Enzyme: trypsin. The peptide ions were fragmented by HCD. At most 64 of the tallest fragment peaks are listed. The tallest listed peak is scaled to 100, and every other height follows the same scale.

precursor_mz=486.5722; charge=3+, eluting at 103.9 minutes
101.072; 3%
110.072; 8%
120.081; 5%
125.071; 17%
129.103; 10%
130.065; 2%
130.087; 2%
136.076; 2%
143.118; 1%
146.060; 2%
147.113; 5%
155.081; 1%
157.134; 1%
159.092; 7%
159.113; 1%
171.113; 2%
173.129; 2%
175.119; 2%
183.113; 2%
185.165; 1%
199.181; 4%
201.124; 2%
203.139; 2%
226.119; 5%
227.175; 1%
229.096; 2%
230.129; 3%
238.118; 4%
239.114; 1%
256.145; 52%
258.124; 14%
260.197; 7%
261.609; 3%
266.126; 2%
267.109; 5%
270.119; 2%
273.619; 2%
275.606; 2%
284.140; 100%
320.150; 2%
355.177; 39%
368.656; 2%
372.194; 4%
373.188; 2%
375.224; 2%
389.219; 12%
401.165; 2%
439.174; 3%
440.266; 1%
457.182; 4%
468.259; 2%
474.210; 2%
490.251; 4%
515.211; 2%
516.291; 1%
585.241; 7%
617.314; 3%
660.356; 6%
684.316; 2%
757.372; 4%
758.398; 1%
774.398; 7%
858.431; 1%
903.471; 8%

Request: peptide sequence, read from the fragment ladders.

The uncharged mass of the precursor at m/z 486.5722 (3+) is 1456.695 Da.

y-ion series, C-terminus onward, starting at 19.018 (water plus a proton):
y1 147.113: +128.095 = K
y2 260.197: +113.084 = L/I
y3 375.224: +115.027 = D
y4 490.251: +115.027 = D
y6 660.356: +170.105 = possibly A + V, or G + L/I (order not shown)
y7 774.398: +114.042 = N
Subtract the last y ion from the whole peptide (MH+): 683.30 = a gap that this step does not resolve

b ladder as read from the N-terminus, with a proton (1.007) as the base:
b2 267.109: +266.102 = possibly E + H (order not shown)
b3 457.182: +190.073 = W(+3.99)
b4 585.241: +128.059 = Q
b5 684.316: +99.075 = V

That gives [266.102]W[Trp->Kynurenin]QVN[170.105]DDLK; these steps do not settle the rest. L = Leu or Ile.

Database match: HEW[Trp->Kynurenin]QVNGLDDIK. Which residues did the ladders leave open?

Gap 266.102 -> HE (266.102)
Gap 170.105 -> GL (170.106)
Whole peptide: calculated 1456.695 Da, measured 1456.695.

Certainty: good
Fragment matches:
147.11  y1
260.20  y2
375.22  y3
490.25  y4
660.36  y6
774.40  y7
267.11  b2
457.18  b3
229.10  b3++
585.24  b4
684.32  b5
129.10  y1-H2O
130.09  y1-NH3
757.37  y7-NH3
439.17  b3-H2O
239.11  a2
101.07  immonium Q
110.07  immonium H
159.09  immonium W